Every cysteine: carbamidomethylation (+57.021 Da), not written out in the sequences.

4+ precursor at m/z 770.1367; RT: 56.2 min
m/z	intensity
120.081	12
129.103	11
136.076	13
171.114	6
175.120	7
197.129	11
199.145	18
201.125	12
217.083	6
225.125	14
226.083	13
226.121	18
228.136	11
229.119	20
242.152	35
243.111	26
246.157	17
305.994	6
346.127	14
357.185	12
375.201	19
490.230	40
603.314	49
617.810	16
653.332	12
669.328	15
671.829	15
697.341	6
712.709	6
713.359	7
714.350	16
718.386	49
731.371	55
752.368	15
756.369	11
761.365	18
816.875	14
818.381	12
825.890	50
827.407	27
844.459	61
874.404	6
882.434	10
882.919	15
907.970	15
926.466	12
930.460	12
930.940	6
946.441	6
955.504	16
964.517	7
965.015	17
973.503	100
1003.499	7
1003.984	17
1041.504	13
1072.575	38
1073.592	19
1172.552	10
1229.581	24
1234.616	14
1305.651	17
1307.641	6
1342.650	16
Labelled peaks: y1 = 175.12, int VE-CO = 201.13, int SE = 217.08, b2-NH3 = 225.13, int LN = 228.14, int VE = 229.12, b2 = 242.15, int NQ = 243.11, y2 = 246.16, int SEE = 346.13, y3 = 375.20, y4 = 490.23, y5 = 603.31, b10++ = 617.81, b11++ = 653.33, y6-H2O = 713.36, y6-NH3 = 714.35, y6 = 731.37, b13-H2O++ = 752.37, b13++ = 761.37, b14-H2O++ = 816.88, b14++ = 825.89, y7 = 844.46, b15++ = 882.43, b16-NH3++ = 930.94, y8 = 973.50, y9 = 1072.58, b10 = 1234.62, b11 = 1305.65
Putative IDs:
1) IQEELEHLNQASEEINQVELQLDEAR - 99%
PTMs: none | Precursor error: +7.4 ppm | Source protein: SH3 domain-binding protein 5-like (SH3BP5L, Q7L8J4) | Protein positions: 60-85 | Protein's organism: Homo sapiens | Neutral mass: 3076.518 Da

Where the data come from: The sample was prepared from Homo sapiens. The enzyme used for digestion was trypsin. Fragmented using HCD.